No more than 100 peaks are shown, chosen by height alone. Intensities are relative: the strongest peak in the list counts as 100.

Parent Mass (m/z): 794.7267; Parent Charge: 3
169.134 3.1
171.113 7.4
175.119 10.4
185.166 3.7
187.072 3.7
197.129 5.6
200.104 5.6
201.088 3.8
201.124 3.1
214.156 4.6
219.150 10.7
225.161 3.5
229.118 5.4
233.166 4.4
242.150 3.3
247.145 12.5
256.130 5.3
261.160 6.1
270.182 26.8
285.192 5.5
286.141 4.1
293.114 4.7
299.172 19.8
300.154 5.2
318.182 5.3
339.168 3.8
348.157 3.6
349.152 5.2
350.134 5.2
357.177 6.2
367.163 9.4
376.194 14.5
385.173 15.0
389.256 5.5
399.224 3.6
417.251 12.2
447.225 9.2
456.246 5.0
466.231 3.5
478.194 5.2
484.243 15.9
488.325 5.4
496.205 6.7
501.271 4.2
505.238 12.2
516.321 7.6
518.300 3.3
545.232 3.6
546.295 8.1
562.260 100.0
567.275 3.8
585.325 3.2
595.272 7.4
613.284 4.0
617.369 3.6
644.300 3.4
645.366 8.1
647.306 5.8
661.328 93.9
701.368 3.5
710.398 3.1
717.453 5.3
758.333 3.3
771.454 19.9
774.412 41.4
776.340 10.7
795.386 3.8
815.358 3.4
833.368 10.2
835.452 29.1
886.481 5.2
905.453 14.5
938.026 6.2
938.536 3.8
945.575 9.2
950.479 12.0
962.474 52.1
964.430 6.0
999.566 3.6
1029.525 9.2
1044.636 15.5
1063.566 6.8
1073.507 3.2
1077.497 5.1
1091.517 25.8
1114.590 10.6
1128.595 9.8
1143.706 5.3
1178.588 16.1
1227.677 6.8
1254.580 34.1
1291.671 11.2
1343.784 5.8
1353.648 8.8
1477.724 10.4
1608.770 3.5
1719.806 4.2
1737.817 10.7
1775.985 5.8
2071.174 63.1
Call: GVLFVEPGTEVYEGMIVGENSR, almost certain
Elemental formula: C105H164N26O35S
Bonds covered: 15 of 21
From protein: Large ribosomal subunit assembly factor BipA (typA, A0ABY3Z130)
Position in protein: 536-557
Precursor neutral mass: 2381.158 Da
Residues whose order the peaks leave open: G1-L3, P7-E10, N20-S21
Fragment ions: 175.119 y1, 187.072 EG internal, 201.124 VE-CO internal, 219.150 FV-CO internal, 229.118 VE internal, 233.166 LF-CO internal, 247.145 FV internal, 256.130 PGT internal, 261.160 LF internal, 270.182 b3, 286.141 VGE internal, 293.114 YE internal, 350.134 YEG internal, 376.194 y3, 385.173 EPGT internal, 389.256 a4, 399.224 IVGE internal, 417.251 b4, 484.243 PGTEV internal, 488.325 a5, 505.238 y4, 516.321 b5, 545.232 y5-NH3, 562.260 y5, 617.369 a6, 644.300 y6-NH3, 645.366 b6, 647.306 PGTEVY internal, 661.328 y6, 774.412 y7, 905.453 y8, 962.474 y9, 1029.525 b10, 1073.507 y10-H2O, 1091.517 y10, 1128.595 b11, 1254.580 y11, 1291.671 b12, 1353.648 y12, 1477.724 b14, 1608.770 b15, 1719.806 y16-H2O, 1737.817 y16

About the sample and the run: The sample was prepared from Streptomyces rimosus subsp. rimosus. Multi-omics comparison of wild-type Streptomyces rimosus with a classical-mutagenesis oxytetracycline hyperproducer, and a derivative in which the oxytetracycline cluster was deleted, grown in mannitol minimal medium. Label-free proteomes were taken during the oxytetracycline production phase (24 h) in biological triplicates. The runs here are MaxQuant peak-list partitions that each contain spectra from all samples. Recorded for this sample: material: cells. The peptides come from proteins digested with trypsin. Data were collected on Q Exactive HF. Fragment m/z values are singly charged equivalents where a charge could be assigned, and as recorded otherwise.